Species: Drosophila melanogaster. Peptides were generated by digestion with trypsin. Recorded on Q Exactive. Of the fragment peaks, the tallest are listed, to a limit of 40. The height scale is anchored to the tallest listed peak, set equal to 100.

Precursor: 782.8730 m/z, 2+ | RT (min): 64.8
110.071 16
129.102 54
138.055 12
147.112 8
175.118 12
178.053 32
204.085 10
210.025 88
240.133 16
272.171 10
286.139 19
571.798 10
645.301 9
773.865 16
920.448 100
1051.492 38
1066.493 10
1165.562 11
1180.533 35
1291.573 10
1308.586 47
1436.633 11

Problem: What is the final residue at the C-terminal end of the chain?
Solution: R = arginine.

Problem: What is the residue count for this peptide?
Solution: The peptide has 12 residues.

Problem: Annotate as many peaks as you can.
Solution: {"y1 +R": 175.118, "y7": 920.448, "y8 +M": 1051.492, "y9 +E": 1180.533, "y10 +Q": 1308.586, "y11 +Q": 1436.633, "b5": 645.301, "y10-NH3": 1291.573, "b2-NH3": 240.133, "precursor-H2O++": 773.865}

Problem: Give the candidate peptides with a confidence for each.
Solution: KQQEMPYEQVER - high, 99%

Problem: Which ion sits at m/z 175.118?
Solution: The annotation at m/z 175.118 is y1, which stands for the last residue (R), charge 1+.

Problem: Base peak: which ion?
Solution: m/z 920.448 = y7; the last 7 residues (PYEQVER), charge 1+.